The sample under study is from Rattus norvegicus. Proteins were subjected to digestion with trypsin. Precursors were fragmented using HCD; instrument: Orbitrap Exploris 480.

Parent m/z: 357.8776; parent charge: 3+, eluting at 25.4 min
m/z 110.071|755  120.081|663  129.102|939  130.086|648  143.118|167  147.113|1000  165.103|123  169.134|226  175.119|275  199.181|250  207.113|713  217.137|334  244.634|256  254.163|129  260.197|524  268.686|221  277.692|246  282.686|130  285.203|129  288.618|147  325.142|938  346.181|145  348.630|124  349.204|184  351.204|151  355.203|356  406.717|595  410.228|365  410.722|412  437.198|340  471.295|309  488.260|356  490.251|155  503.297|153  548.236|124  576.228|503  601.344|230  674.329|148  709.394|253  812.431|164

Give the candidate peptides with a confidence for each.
{"RKPSLDDLK": 0.99}

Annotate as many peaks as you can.
147.113 -> y1+ | 260.197 -> y2+ | 490.251 -> y4+ | 285.203 -> b2+ | 349.204 -> b6++ | 812.431 -> b7+ | 406.717 -> b7++ | 129.102 -> y1-H2O+ | 130.086 -> y1-NH3+ | 282.686 -> b5-H2O++

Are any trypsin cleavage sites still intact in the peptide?
Number missed: 1, directly after R1.